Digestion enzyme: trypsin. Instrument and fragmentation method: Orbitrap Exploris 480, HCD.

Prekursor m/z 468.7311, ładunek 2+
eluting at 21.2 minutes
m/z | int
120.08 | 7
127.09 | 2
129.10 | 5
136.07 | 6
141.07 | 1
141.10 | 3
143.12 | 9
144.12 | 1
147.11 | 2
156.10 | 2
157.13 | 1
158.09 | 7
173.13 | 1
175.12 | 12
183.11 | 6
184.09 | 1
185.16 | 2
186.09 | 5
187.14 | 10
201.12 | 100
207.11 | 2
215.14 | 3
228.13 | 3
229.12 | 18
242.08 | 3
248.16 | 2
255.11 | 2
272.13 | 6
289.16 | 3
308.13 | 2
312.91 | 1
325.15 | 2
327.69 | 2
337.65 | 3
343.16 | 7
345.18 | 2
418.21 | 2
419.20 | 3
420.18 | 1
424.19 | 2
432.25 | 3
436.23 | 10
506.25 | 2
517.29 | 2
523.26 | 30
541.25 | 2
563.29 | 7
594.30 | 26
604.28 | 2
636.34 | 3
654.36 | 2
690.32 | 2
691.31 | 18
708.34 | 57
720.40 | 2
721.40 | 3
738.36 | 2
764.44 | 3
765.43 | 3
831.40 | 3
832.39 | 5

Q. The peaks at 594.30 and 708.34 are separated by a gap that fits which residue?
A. With a residue mass of 114.04, asparagine (N) matches the gap of 114.04.

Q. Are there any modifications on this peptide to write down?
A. No reportable modification.

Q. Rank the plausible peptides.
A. DLNASFNR
Reliability: secure, 99%
Also possible: none

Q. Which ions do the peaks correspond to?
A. y1 (175.12), y2 (289.16), y3 (436.23), y4 (523.26), y5 (594.30), y6 (708.34), b2 (229.12), b3 (343.16), y1-17 (158.09), y2-17 (272.13), y3-17 (419.20), y6-18 (690.32), y6-17 (691.31), b3-18 (325.15), a2 (201.12), internal NA (186.09), internal LN (228.13), imm. F (120.08)

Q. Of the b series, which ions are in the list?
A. b2 and b3.